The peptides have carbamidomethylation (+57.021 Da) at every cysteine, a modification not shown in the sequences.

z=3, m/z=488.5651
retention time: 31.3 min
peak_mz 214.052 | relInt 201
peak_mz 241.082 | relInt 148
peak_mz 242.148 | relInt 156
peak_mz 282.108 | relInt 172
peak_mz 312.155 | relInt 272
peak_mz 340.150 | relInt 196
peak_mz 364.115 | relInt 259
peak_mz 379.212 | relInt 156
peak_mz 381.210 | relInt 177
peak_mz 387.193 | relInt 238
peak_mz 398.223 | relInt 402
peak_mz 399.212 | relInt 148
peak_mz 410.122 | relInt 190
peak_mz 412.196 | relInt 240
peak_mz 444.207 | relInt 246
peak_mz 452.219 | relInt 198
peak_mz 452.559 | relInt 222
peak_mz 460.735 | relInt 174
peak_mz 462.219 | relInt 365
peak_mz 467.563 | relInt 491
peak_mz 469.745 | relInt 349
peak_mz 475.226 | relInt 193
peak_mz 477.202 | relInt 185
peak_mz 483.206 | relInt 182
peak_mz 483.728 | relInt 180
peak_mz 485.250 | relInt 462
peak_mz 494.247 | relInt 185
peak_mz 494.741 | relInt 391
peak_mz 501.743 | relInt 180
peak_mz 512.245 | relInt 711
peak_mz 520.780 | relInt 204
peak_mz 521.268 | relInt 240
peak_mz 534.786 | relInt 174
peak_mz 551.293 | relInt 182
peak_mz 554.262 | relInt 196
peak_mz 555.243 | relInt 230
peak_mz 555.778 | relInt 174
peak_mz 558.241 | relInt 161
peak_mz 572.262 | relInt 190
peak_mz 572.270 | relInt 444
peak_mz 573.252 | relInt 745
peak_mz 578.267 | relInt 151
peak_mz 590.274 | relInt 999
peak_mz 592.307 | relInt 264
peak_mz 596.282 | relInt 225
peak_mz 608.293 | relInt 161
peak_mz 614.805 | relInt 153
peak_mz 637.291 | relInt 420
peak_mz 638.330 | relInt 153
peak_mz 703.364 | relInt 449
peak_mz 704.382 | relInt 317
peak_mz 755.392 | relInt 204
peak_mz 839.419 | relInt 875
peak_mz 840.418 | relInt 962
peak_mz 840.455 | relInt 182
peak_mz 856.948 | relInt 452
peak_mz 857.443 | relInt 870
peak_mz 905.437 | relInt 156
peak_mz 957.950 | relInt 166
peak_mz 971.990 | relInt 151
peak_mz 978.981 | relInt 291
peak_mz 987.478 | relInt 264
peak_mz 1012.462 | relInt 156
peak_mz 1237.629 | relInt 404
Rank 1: TM(ox)DLFHIQEEGK
ID confidence: very high
Mods: oxidation on M2 | Precursor error: -1.9 ppm | Share of listed intensity explained: 32% | Bond coverage: 7 of 11 | Protein: Threonine--tRNA ligase (thrS, B8GZS7) | Position in protein: 255-266 | Precursor neutral mass: 1462.673 Da | Stretches of unproven order: T1-M2, E9-K12
Identified fragments: {"b(3)": 364.115, "y(7)-NH3^2": 412.196, "y(4)-H2O": 444.207, "y(4)": 462.219, "b(4)": 477.202, "y(8)-H2O^2": 485.250, "y(8)^2": 494.247, "b(8)^2": 501.743, "y(5)-H2O": 572.270, "y(5)-NH3": 573.252, "y(5)": 590.274, "y(10)^2": 608.293, "y(6)": 703.364, "y(7)": 840.418, "y(8)": 987.478}

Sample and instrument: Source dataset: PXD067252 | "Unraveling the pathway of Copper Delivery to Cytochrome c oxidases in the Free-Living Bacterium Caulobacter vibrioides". The specimen is from Caulobacter vibrioides NA1000. Proteolysis was carried out with trypsin. The data come from timsTOF Pro.